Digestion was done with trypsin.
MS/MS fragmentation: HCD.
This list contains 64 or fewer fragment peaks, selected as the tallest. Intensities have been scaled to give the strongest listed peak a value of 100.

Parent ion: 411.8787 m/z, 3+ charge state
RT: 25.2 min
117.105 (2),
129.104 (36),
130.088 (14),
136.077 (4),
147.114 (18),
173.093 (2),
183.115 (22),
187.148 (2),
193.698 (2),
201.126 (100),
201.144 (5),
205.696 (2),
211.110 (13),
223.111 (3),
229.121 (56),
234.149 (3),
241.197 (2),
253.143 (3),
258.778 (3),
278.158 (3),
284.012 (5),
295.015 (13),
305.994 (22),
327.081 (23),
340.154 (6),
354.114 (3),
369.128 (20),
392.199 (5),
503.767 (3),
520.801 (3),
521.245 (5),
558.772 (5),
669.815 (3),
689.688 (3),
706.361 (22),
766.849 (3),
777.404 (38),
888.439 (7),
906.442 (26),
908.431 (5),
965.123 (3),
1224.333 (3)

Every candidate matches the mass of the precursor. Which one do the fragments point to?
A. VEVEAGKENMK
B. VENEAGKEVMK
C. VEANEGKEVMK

A, which is VEVEAGKENMK. Matched b and y ions by option: 8 for A, 3 for B and 3 for C.

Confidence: high
Assigned peaks: 147.114 -> y1 | 278.158 -> y2 | 392.199 -> y3 | 521.245 -> y4 | 706.361 -> y6 | 777.404 -> y7 | 906.442 -> y8 | 229.121 -> b2 | 129.104 -> y1-H2O | 130.088 -> y1-NH3 | 888.439 -> y8-H2O | 558.772 -> y10-H2O^2 | 211.110 -> b2-H2O | 201.126 -> a2